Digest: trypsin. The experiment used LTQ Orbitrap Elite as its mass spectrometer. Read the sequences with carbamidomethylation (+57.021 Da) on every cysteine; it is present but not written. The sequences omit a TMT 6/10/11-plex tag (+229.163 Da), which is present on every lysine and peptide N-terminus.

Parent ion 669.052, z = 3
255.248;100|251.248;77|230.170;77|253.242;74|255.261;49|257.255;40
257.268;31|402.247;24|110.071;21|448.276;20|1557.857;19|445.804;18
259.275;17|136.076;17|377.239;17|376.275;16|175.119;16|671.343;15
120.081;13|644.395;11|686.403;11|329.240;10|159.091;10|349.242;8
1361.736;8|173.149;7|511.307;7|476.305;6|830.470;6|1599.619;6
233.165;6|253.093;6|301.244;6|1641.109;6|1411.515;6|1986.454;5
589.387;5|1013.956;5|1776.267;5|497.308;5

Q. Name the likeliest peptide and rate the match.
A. FAPVWFKPGDVQR
Reliability: firm, 99%

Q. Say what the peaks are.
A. y1 +R = 175.119 | y3 +VQ = 402.247 | y6 +PGD = 671.343 | y9 +WFK = 1361.736 | y11 +PV = 1557.857 | b1 +F = 377.239 | b2 +A = 448.276 | b4 +PV = 644.395 | b5 +W = 830.470 | a1 = 349.242 | immonium F = 120.081 | immonium W = 159.091 | cleaved tag = 230.170